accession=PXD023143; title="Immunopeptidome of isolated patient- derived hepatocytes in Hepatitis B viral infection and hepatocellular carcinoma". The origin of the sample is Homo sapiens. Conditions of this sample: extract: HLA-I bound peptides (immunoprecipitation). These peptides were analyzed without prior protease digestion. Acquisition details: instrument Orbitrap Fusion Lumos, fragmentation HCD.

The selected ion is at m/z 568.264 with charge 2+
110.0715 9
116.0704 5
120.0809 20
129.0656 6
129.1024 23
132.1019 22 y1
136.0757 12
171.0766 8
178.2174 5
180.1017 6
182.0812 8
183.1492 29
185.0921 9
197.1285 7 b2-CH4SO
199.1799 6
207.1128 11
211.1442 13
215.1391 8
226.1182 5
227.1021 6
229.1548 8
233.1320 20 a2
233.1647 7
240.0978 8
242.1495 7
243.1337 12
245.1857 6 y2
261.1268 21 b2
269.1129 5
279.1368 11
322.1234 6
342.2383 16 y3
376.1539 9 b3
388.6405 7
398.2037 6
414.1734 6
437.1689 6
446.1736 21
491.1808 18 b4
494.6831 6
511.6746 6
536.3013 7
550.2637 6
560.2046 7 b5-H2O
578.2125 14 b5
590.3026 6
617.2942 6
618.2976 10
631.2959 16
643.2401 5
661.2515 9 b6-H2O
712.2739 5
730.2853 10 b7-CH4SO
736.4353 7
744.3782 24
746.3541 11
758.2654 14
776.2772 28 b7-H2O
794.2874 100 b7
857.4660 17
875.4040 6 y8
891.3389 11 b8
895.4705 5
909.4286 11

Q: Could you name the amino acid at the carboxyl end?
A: Leucine or isoleucine (L/I)

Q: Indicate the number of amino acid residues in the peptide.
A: Its length is 10 residues.

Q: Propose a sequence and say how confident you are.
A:
1. M(ox)IDDSTDPIL, probability 99%